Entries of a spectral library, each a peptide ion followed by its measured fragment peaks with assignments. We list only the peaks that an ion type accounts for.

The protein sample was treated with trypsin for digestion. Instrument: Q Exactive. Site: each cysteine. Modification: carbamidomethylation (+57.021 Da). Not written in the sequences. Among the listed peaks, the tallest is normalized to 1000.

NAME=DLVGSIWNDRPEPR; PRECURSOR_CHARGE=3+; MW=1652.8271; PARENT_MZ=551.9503
Ion m/z & Abundance & Annotation \\
158.093 & 15 & y1-NH3 \\
175.119 & 87 & y1 \\
201.123 & 858 & a2 \\
229.118 & 304 & b2 \\
244.130 & 21 & int VGS \\
254.161 & 38 & y2-H2O \\
255.146 & 49 & y2-NH3 \\
272.172 & 548 & y2 \\
301.130 & 14 & int WN \\
383.205 & 35 & y3-H2O \\
498.268 & 108 & y4 \\
637.344 & 37 & y5-NH3 \\
654.370 & 303 & y5 \\
704.857 & 18 & y12-NH3^2 \\
752.372 & 30 & y6-NH3 \\
866.413 & 120 & y7-NH3 \\
883.436 & 14 & y7 \\
1052.494 & 122 & y8-NH3 \\
1069.518 & 76 & y8 \\
1182.601 & 25 & y9 \\
1269.637 & 108 & y10 \\
1308.640 & 33 & y11-H2O \\
1326.655 & 1000 & y11 \\
1425.727 & 656 & y12 \\
Confidence in the match: firm

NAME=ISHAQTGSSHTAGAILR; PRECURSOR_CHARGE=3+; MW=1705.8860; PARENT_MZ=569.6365
Ion m/z & Abundance & Annotation \\
173.129 & 54 & a2 \\
175.119 & 163 & y1 \\
181.108 & 46 & int HA-CO \\
197.104 & 60 & int SH-CO \\
200.103 & 99 & int AQ \\
209.103 & 118 & int HA \\
225.098 & 241 & int SH \\
271.176 & 51 & y2-NH3 \\
288.204 & 31 & y2 \\
296.136 & 62 & int SHA \\
301.151 & 34 & int AQT \\
320.172 & 115 & b3-H2O \\
337.163 & 41 & int HAQ \\
338.182 & 127 & b3 \\
409.220 & 49 & b4 \\
424.194 & 39 & int SHAQ \\
472.325 & 35 & y4 \\
529.346 & 367 & y5 \\
537.279 & 43 & b5 \\
600.383 & 766 & y6 \\
683.420 & 62 & y7-H2O \\
701.431 & 1000 & y7 \\
820.479 & 251 & y8-H2O \\
838.490 & 275 & y8 \\
851.401 & 94 & b9-H2O \\
869.409 & 74 & b9 \\
907.509 & 71 & y9-H2O \\
925.521 & 88 & y9 \\
1012.552 & 45 & y10 \\
1051.563 & 78 & y11-H2O \\
1069.574 & 294 & y11 \\
1089.507 & 43 & b11-H2O \\
1152.612 & 264 & y12-H2O \\
1170.625 & 435 & y12 \\
1280.669 & 218 & y13-H2O \\
1298.679 & 31 & y13 \\
1351.711 & 279 & y14-H2O \\
1369.720 & 267 & y14 \\
1488.767 & 202 & y15-H2O \\
1506.778 & 248 & y15 \\
1593.809 & 61 & y16 \\
1706.894 & 40 & precursor \\
Confidence in the match: firm

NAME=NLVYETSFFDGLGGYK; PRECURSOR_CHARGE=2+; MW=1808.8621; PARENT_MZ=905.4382
Ion m/z & Abundance & Annotation \\
129.102 & 102 & y1-H2O \\
136.076 & 191 & immonium Y \\
147.113 & 110 & y1 \\
200.139 & 765 & a2 \\
211.108 & 41 & b2-NH3 \\
213.160 & 27 & int LV \\
228.134 & 610 & b2 \\
235.144 & 71 & int VY-CO \\
263.139 & 77 & int VY \\
293.114 & 66 & int YE \\
299.208 & 41 & a3 \\
309.192 & 70 & b3-H2O \\
310.176 & 189 & y2 \\
327.203 & 623 & b3 \\
367.197 & 86 & y3 \\
394.161 & 26 & int YET \\
424.219 & 388 & y4 \\
520.272 & 28 & y5-NH3 \\
537.304 & 81 & y5 \\
594.325 & 760 & y6 \\
601.295 & 56 & b5-H2O \\
709.353 & 292 & y7 \\
856.421 & 402 & y8 \\
1003.488 & 293 & y9 \\
1090.520 & 437 & y10 \\
1173.557 & 25 & y11-H2O \\
1191.568 & 538 & y11 \\
1302.601 & 84 & y12-H2O \\
1320.613 & 427 & y12 \\
1465.663 & 49 & y13-H2O \\
1483.675 & 1000 & y13 \\
1564.744 & 30 & y14-H2O \\
1582.733 & 261 & y14 \\
Confidence in the match: firm

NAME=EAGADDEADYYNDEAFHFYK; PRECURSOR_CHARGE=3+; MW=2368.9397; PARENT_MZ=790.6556
Ion m/z & Abundance & Annotation \\
173.092 & 331 & a2 \\
183.077 & 425 & b2-H2O \\
201.087 & 86 & b2 \\
231.061 & 184 & int DD \\
240.098 & 85 & b3-H2O \\
244.093 & 193 & int GAD \\
245.077 & 196 & int DE \\
258.108 & 84 & b3 \\
285.135 & 215 & int FH \\
298.104 & 97 & int DEA-H2O \\
310.176 & 189 & y2 \\
311.136 & 181 & b4-H2O \\
316.114 & 166 & int DEA \\
359.120 & 140 & int NDE \\
360.103 & 180 & int DDE \\
426.162 & 117 & b5-H2O \\
431.141 & 168 & int ADDE \\
457.245 & 333 & y3 \\
541.188 & 89 & b6-H2O \\
594.305 & 500 & y4 \\
741.373 & 335 & y5 \\
812.409 & 333 & y6 \\
923.440 & 88 & y7-H2O \\
941.456 & 197 & y7 \\
1056.482 & 474 & y8 \\
1153.497 & 199 & y9-NH3 \\
1170.523 & 1000 & y9 \\
1316.558 & 91 & y10-NH3 \\
1333.586 & 912 & y10 \\
1496.647 & 336 & y11 \\
1611.669 & 367 & y12 \\
1682.708 & 151 & y13 \\
Confidence in the match: firm